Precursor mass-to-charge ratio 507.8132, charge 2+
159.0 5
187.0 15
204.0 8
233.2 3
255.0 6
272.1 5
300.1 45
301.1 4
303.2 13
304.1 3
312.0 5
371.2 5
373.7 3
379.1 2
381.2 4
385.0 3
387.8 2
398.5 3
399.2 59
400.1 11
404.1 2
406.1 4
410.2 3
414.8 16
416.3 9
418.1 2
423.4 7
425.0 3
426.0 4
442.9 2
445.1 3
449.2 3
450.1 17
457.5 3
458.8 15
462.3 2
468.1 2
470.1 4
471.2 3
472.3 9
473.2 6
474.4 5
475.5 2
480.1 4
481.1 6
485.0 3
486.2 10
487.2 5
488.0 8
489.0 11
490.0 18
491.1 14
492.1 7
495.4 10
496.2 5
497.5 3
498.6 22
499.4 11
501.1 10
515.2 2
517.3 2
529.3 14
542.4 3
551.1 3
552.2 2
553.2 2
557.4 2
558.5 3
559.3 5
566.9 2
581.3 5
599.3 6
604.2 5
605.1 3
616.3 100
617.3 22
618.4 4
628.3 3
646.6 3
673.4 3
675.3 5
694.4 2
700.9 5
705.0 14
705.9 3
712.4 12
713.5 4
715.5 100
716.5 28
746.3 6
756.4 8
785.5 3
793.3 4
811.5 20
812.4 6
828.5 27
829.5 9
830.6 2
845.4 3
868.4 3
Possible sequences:
  DALVSLIVGK (0.50)
  DAIVSLIVGK (0.50)
Mass alone cannot separate the I and L versions.
Measured neutral mass: 1013.612 Da
Peak annotations (best match): b2 187.0, y2 204.0, b3 300.1, y3 303.2, a4 371.2, b4-H2O 381.2, b4 399.2, b4+i 400.1, y8(2+) 414.8, y4 416.3, b5 486.2, b5+i 487.2, p-H2O(2+) 498.6, y5 529.3, b6-H2O 581.3, b6 599.3, y6 616.3, y6+i 617.3, b7-H2O 694.4, b7 712.4, b7+i 713.5, y7 715.5, y7+i 716.5, b8 811.5, b8+i 812.4, y8 828.5, y8+i 829.5

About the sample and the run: Digestion protease: trypsin. Ions fragmented via CID. Fragment tolerance: 0.5 m/z.